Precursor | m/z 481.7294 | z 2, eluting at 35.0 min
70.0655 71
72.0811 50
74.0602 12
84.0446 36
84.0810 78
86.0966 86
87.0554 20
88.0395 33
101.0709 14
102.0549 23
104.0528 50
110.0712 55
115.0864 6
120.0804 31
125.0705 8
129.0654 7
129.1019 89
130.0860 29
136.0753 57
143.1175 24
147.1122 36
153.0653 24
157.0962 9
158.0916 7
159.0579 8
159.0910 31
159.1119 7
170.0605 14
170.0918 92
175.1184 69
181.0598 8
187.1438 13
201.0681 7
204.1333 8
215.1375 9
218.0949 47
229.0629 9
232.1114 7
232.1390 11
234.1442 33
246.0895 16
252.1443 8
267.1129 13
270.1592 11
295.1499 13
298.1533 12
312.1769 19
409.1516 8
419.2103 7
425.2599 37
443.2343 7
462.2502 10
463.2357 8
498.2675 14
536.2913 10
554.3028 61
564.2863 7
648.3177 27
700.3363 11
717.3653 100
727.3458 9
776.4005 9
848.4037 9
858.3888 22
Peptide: NMYELHR
Certainty: almost certain
Close rivals: -
Molecular formula: C41H63N13O12S
Calculated mass: 961.4440 Da
Precursor error: +0.3 ppm
Explained intensity: 44%
Backbone bonds with an ion: 6 of 6
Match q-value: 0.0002
Organism: Mytilus edulis
Neutral mass: 961.444 Da
Order not fixed by the main ion series: none
Labelled peaks: {"84.0446": "E-H2O immonium", "86.0966": "L/I immonium", "87.0554": "a1", "102.0549": "E immonium", "104.0528": "M immonium", "110.0712": "H immonium", "136.0753": "Y immonium", "158.0916": "y1-NH3", "175.1184": "y1", "218.0949": "a2", "229.0629": "b2-NH3", "246.0895": "b2", "295.1499": "y2-NH3", "312.1769": "y2", "409.1516": "b3", "425.2599": "y3", "536.2913": "y4-H2O", "554.3028": "y4", "700.3363": "y5-NH3", "717.3653": "y5", "848.4037": "y6"}

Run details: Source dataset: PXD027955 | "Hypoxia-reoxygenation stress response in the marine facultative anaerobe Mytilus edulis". The sample was taken from Mytilus edulis. Experimental condition: material: digestive gland mitochondria; extract: phosphoprotein enrichment; treatment: hypoxia-reoxygenation (10 min anoxia, 15 min reoxygenation). The protease used was trypsin. Acquisition was done on Q Exactive.